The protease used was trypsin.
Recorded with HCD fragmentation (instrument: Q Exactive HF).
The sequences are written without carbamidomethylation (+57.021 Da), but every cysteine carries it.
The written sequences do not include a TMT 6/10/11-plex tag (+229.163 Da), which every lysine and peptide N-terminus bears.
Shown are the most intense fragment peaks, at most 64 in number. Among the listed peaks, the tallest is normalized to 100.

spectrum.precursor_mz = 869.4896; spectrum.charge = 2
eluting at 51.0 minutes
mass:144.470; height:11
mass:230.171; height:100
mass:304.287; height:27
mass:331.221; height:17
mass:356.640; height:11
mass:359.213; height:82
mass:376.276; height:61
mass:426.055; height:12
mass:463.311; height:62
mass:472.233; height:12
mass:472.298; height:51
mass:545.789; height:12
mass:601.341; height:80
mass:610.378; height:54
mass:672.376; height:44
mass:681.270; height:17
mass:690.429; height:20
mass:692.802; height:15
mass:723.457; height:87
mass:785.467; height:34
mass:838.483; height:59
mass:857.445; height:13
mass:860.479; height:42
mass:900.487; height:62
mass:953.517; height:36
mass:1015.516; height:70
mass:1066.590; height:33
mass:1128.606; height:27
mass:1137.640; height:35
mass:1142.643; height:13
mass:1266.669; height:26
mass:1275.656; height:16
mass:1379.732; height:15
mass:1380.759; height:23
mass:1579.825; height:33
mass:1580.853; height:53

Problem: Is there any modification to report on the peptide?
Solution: No.

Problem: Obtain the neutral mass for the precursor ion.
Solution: 1736.965 Da. Working: subtract the proton mass 1.00728 from the m/z, then multiply by 2.

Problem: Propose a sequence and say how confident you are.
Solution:
#1 ELEALDDIFSK	confident, 99%

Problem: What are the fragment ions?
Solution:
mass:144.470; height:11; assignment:n/a
mass:230.171; height:100; assignment:whole tag
mass:304.287; height:27; assignment:n/a
mass:331.221; height:17; assignment:a1+
mass:356.640; height:11; assignment:n/a
mass:359.213; height:82; assignment:b1+
mass:376.276; height:61; assignment:y1+
mass:426.055; height:12; assignment:n/a
mass:463.311; height:62; assignment:y2+
mass:472.233; height:12; assignment:n/a
mass:472.298; height:51; assignment:b2+
mass:545.789; height:12; assignment:n/a
mass:601.341; height:80; assignment:b3+
mass:610.378; height:54; assignment:y3+
mass:672.376; height:44; assignment:b4+
mass:681.270; height:17; assignment:n/a
mass:690.429; height:20; assignment:n/a
mass:692.802; height:15; assignment:n/a
mass:723.457; height:87; assignment:y4+
mass:785.467; height:34; assignment:b5+
mass:838.483; height:59; assignment:y5+
mass:857.445; height:13; assignment:n/a
mass:860.479; height:42; assignment:precursor-H2O++
mass:900.487; height:62; assignment:b6+
mass:953.517; height:36; assignment:y6+
mass:1015.516; height:70; assignment:b7+
mass:1066.590; height:33; assignment:y7+
mass:1128.606; height:27; assignment:b8+
mass:1137.640; height:35; assignment:y8+
mass:1142.643; height:13; assignment:n/a
mass:1266.669; height:26; assignment:y9+
mass:1275.656; height:16; assignment:b9+
mass:1379.732; height:15; assignment:n/a
mass:1380.759; height:23; assignment:n/a
mass:1579.825; height:33; assignment:n/a
mass:1580.853; height:53; assignment:n/a

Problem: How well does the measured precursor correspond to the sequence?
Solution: Theory gives m/z 869.4874; the error is then +2.6 ppm.

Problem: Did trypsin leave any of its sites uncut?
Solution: No, none.

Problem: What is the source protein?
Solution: Neudesin (Nenf, Q6IUR5), residues 120 to 130.